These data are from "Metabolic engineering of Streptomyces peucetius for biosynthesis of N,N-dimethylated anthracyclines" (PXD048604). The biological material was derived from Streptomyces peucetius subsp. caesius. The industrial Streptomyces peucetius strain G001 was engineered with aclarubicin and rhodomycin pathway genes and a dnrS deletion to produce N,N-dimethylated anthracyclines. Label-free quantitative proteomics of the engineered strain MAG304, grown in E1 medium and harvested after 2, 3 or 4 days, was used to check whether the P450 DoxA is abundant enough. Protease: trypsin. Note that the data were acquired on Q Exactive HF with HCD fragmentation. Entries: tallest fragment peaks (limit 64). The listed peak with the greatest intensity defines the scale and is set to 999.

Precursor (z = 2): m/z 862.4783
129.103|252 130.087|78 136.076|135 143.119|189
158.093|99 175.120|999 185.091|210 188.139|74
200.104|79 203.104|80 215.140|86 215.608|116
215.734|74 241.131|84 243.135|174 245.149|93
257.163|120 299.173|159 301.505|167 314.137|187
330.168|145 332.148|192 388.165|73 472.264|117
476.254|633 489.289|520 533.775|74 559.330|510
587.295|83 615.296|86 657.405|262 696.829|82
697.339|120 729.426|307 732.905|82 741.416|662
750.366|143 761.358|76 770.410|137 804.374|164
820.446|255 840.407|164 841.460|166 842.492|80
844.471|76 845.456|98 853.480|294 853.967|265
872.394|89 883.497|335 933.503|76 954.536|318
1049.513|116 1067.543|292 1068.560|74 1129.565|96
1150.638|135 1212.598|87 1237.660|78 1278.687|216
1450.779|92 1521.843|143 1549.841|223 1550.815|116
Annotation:
mz,ion
175.120,y1 +R
657.405,y7
883.497,y9 +PE
954.536,y10 +A
741.416,y16^2
243.135,b2 +IE
330.168,b3 +S
770.410,b8
841.460,b9 +A
1067.543,b11 +PE
1237.660,b13 +GL
1450.779,b16 +GGV
1549.841,b17 +V
158.093,y1-17
257.163,y2-17
1150.638,y12-17
1278.687,y14-17
732.905,y16-17^2
215.140,a2
1521.843,a17
853.480,precursor-18^2
853.967,precursor-17^2
Top candidate: IESVGAGRAPEGLGGVVR
Conf.: high
Modified residues: none; Elemental formula: C73H126N24O24; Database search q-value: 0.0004; Observed mass: 1722.942 Da; Order not fixed by the main ion series: I1-E2, V4-R8, P10-E11, G12-L13, G14-V16